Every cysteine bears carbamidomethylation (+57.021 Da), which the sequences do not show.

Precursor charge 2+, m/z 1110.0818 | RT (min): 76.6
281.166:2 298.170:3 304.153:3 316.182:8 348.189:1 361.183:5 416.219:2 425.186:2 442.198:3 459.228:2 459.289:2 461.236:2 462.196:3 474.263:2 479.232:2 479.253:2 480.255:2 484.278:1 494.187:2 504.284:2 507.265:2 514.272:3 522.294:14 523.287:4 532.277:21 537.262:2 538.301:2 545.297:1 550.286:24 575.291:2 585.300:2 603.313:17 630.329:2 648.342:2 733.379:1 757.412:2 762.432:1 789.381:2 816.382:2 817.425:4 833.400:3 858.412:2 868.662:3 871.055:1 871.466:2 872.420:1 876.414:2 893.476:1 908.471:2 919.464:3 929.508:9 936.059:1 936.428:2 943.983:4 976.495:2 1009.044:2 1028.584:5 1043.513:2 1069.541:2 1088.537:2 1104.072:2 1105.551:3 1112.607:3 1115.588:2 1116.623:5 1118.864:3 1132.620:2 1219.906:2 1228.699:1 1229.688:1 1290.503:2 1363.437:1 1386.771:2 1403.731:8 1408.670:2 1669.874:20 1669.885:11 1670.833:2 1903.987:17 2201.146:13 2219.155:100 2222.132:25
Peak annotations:
ion	m/z
y3 +GER	361.183
y4 +L	474.263
y5 +E	603.313
y8 +LNV	929.508
y9 +V	1028.584
y10 +S	1115.588
y11 +I	1228.699
y13 +GT	1386.771
y16 +PAD	1669.874
y18 +YA	1903.987
y19++ +I	1009.044
b3 +TTI	316.182
b4 +Y	479.253
b5 +A	550.286
b8 +PAD	833.400
b14	1403.731
y5-H2O	585.300
y18-NH3++	943.983
b3-H2O	298.170
b4-H2O	461.236
b5-H2O	532.277
b9-H2O	872.420
a5	522.294
precursor	2219.155
internal IYA	348.189
Ranked matches:
* TTIYAPADGTISVLNVELGER - 99%
Modifications: none | Chemical formula: C97H159N25O34 | Mass error: +0.4 ppm | Matched intensity: 63% | Backbone bonds with an ion: 13 of 20 | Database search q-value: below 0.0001 | Measured neutral mass: 2218.149 Da | Order not fixed by the main ion series: P6-D8, G9-T10, N15-V16, G19-R21

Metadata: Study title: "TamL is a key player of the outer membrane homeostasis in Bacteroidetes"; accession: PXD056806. In terms of species, the sample is from Flavobacterium johnsoniae. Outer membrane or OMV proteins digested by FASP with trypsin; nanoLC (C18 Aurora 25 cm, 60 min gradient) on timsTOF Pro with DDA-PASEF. The sample: medium: CYE medium. The protease used was trypsin. Instrument = timsTOF Pro.